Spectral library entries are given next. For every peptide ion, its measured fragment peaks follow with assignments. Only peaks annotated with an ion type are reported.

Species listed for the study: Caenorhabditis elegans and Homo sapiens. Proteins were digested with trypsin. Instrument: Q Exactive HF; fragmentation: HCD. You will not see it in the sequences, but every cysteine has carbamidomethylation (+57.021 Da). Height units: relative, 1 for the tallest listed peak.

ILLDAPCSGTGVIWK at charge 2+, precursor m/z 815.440
129.102[0.053] y1-H2O
130.086[0.081] y1-NH3
141.102[0.041] int. AP-CO
147.113[0.117] y1
159.092[0.119] immonium W
169.097[0.035] int. AP
199.181[1.000] a2
201.123[0.058] int. LD-CO
227.176[0.958] b2
229.118[0.218] int. LD
230.096[0.057] int. PC-CO
258.090[0.179] int. PC
300.155[0.397] int. LDA
333.192[0.259] y2
340.259[0.038] b3
342.203[0.282] int. LLD
345.122[0.055] int. PCS
402.145[0.042] int. PCSG
413.240[0.273] int. LLDA
446.276[0.135] y3
455.285[0.099] b4
503.190[0.034] int. PCSGT
543.772[0.049] y10-H2O++
545.349[0.039] y4
552.780[0.422] y10++
560.210[0.039] int. PCSGTG
588.295[0.058] y11++
602.370[0.104] y5
703.416[0.041] y6
760.436[0.107] y7
847.470[0.190] y8
1007.499[0.130] y9
1104.553[0.724] y10
1175.584[0.197] y11
1290.616[0.198] y12
1403.698[0.111] y13
Estimated probability: 0.99

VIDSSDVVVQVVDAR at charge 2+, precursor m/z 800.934
175.119[0.273] y1
185.165[1.000] a2
213.160[0.394] b2
246.156[0.750] y2
328.189[0.157] b3
361.184[0.127] y3
389.168[0.064] int. SSDV
405.126[0.104] int. DSSD
460.249[0.086] y4
617.279[0.099] b6
670.349[0.055] y6-NH3
687.379[0.252] y6
786.450[0.411] y7
885.519[0.488] y8
984.586[0.194] y9
1099.620[0.191] y10
1186.635[0.158] y11
1273.680[0.162] y12
1388.700[0.446] y13
Estimated probability: 0.99

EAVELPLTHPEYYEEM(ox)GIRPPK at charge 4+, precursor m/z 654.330
183.077[0.375] b2-H2O
201.088[1.000] b2
244.165[0.234] y2
282.145[0.853] b3-H2O
294.182[0.124] int. PLT-H2O
300.156[0.208] b3
312.191[0.190] int. PLT
327.212[0.130] int. GIR
341.219[0.635] y3
375.735[0.203] y7-CH4SO++
390.167[0.231] int. PEY
407.733[0.203] y7++
449.251[0.558] int. PLTH
463.251[0.147] y8-H2O++
472.254[0.196] y8++
497.321[0.464] y4
610.407[0.119] y5
618.310[0.140] y10++
638.324[0.102] precursor-CH4SO++++
667.426[0.931] y6
691.679[0.554] y17+++
750.469[0.446] y7-CH4SO
780.890[0.477] y13-CH4SO++
812.891[0.950] y13++
814.466[0.367] y7
849.414[0.214] y14-CH4SO++
872.413[0.171] y14-H2O++
879.504[0.294] y8-CH4SO
881.405[0.245] y14++
931.933[0.235] y15++
943.504[0.259] y8
988.488[0.181] y16++
1005.017[0.255] y17-CH4SO++
1005.516[0.370] y17-CH4SO++ isotope
1037.015[0.428] y17++
1072.543[0.154] y9
1560.776[0.327] y13-CH4SO
1624.792[0.390] y13
Estimated probability: 0.99

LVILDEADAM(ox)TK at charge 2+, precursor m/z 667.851
102.056[0.136] immonium E
129.103[0.321] y1-H2O
130.087[0.183] y1-NH3
147.113[0.376] y1
185.165[0.804] a2
213.160[1.000] b2
248.160[0.058] y2
326.244[0.176] b3
331.200[0.055] y3-CH4SO
342.205[0.065] int. ILD
395.196[0.081] y3
402.234[0.080] y4-CH4SO
466.235[0.123] y4
517.263[0.046] y5-CH4SO
581.257[0.069] y5
588.302[0.047] y6-CH4SO
652.302[0.093] y6
717.343[0.072] y7-CH4SO
781.340[0.101] y7
832.373[0.161] y8-CH4SO
896.370[0.224] y8
945.459[0.207] y9-CH4SO
1009.451[0.188] y9
1122.531[0.110] y10
Estimated probability: 0.99